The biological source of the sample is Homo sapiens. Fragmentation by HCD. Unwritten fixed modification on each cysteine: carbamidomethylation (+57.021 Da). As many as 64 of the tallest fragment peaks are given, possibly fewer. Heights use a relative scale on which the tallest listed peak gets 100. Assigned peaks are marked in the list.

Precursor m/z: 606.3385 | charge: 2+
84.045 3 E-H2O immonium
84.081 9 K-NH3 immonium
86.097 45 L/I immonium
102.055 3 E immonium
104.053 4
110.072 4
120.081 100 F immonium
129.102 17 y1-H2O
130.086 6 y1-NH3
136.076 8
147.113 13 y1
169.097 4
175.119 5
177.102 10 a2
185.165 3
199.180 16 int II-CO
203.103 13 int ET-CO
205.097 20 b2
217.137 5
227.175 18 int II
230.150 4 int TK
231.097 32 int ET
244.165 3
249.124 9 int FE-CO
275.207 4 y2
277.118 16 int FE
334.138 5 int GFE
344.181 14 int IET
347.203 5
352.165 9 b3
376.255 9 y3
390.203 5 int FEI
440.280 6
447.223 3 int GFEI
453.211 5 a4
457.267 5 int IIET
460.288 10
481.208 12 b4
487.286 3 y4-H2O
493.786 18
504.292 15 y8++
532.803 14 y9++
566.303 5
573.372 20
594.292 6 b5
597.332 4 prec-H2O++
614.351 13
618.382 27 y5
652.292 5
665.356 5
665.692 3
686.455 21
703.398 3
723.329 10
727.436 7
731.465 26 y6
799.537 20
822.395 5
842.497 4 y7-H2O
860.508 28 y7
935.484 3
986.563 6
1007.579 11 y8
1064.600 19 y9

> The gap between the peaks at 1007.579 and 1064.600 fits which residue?
The gap equals 57.021 and corresponds to glycine (G), which has a residue mass of 57.021.

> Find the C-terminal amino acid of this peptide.
K, that is, lysine.

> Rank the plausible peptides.
FGFEIIETKK
Conf.: secure, 99%
Next best: none close

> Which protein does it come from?
N-alpha-acetyltransferase 50 (NAA50, Q9GZZ1), residues 127 to 136.

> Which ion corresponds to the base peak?
The peak at m/z 120.081 belongs to F immonium, i.e. the immonium ion of phenylalanine.